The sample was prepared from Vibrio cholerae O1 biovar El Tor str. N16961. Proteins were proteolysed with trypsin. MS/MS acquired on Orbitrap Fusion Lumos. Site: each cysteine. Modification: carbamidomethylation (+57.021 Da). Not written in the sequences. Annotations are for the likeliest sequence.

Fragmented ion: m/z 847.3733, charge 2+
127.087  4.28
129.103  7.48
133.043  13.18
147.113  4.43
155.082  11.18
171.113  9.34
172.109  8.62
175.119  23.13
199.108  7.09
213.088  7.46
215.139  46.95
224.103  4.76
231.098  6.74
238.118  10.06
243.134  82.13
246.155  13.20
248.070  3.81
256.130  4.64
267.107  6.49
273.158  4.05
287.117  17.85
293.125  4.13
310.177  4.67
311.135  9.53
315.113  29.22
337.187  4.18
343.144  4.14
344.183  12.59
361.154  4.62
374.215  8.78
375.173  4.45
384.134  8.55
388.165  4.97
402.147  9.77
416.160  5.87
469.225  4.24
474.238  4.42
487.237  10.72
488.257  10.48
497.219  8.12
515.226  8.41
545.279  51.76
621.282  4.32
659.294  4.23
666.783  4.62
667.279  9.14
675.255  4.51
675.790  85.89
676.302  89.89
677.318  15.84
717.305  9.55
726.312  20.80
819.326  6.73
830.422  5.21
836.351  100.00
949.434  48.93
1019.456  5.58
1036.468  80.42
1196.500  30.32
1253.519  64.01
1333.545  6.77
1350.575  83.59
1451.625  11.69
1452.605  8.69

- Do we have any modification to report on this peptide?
  Negative.

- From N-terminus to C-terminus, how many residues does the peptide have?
  Residue count: 15.

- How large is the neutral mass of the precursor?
  M = (m/z − 1.00728) × 2 = 1692.732 Da.

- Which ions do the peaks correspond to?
  y1 (175.119), y2 (246.155), y3 (374.215), y4 (488.257), y5 (545.279), y7 (836.351), y8 (949.434), y9 (1036.468), y10 (1196.500), y11 (1253.519), y12 (1350.575), y12^2 (675.790), y13 (1451.625), y13^2 (726.312), b2 (243.134), b3 (344.183), y6-17 (659.294), y7-17 (819.326), y12-17 (1333.545), y12-18^2 (666.783), y12-17^2 (667.279), y13-18^2 (717.305), a2 (215.139), internal-PG-28 (127.087), internal-PG (155.082), internal-TP-28 (171.113), internal-TP (199.108), internal-ET-18 (213.088), internal-ET (231.098), internal-TPG-18 (238.118), internal-CS (248.070), internal-TPG (256.130), internal-PGC (315.113), internal-CSL-18 (343.144), internal-CSL (361.154), internal-PGCS (402.147), internal-TPGC (416.160), internal-PGCSL (515.226), internal-PGCSLC (675.255), Imm-C(cam) (133.043)

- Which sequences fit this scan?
  IETPGCSLCMGNQAR [99%]